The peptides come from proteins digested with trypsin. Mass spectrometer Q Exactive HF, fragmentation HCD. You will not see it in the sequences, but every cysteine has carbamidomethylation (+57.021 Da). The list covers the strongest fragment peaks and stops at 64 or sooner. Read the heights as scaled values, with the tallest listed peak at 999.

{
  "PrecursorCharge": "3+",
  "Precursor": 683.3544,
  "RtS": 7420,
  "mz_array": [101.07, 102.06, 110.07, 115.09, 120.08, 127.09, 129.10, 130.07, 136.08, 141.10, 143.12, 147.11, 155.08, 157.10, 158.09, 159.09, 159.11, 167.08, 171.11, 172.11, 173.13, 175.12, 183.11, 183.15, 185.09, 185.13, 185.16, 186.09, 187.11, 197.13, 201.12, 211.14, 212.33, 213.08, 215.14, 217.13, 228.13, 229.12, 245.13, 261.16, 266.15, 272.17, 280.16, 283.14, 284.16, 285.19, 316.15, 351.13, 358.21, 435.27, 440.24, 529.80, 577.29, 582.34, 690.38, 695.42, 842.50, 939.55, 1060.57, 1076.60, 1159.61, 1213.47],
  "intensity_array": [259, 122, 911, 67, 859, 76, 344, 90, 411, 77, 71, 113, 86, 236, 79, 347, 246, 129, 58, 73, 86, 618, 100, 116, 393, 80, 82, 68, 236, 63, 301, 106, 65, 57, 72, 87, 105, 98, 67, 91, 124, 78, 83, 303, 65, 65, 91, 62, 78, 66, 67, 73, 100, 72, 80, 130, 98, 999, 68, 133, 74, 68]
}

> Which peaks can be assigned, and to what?
y1 +R: 175.12
y3 +FI: 435.27
y4 +F: 582.34
y5 +L: 695.42
y6 +F: 842.50
y7 +P: 939.55
y8 +H: 1076.60
b2 +LP: 211.14
y1-NH3: 158.09
b3-H2O: 280.16
a2: 183.15
int PS-CO: 157.10
int SV-CO: 159.11
int PS-H2O: 167.08
int PS: 185.09
int NA: 186.09
int SV: 187.11
int VE-CO: 201.12
int PF-CO: 217.13
int VE: 229.12
int PF: 245.13
int FL: 261.16
int SVE: 316.15
int PFL: 358.21
immonium E: 102.06
immonium H: 110.07
immonium F: 120.08

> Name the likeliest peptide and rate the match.
LPSVEFNANHPFLFFIR, probability 0.99

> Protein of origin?
Serpin B10 (SERPINB10, A0ABI7X796), residues 364 to 380.